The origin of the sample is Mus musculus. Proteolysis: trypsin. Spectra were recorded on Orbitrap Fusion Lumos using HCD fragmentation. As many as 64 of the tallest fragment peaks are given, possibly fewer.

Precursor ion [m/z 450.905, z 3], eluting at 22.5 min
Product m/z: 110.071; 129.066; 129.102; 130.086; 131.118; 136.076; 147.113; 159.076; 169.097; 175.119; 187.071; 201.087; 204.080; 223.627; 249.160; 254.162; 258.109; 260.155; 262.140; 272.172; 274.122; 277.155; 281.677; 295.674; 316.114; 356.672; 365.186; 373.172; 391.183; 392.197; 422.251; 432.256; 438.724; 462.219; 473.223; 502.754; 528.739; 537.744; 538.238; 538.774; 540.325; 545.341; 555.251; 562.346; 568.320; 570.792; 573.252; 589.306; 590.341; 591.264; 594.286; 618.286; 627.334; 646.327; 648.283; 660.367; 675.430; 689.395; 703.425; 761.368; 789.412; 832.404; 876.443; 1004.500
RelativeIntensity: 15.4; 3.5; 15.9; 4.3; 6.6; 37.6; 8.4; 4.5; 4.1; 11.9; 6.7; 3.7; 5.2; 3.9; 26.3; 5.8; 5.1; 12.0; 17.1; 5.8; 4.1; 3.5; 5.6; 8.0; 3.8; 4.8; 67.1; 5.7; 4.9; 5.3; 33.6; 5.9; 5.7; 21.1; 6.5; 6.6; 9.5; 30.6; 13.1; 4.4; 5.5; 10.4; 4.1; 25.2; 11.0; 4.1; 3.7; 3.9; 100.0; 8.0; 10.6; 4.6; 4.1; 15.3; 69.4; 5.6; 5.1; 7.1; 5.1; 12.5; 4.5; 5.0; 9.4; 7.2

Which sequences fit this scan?
PRPAPAIGEAEDK (99%)

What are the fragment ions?
129.102: y1-H2O, 130.086: y1-NH3, 147.113: y1, 159.076: internal-GE-CO, 169.097: internal-PA, 187.071: internal-GE, 201.087: internal-EA, 254.162: b2, 258.109: internal-GEA, 260.155: b5++, 262.140: y2, 295.674: b6++, 316.114: internal-AED, 373.172: y3-H2O, 391.183: y3, 422.251: b4, 462.219: y4, 562.346: a6, 573.252: y5-H2O, 590.341: b6, 591.264: y5, 594.286: b12-NH3++, 648.283: y6, 675.430: a7, 703.425: b7, 761.368: y7, 832.404: y8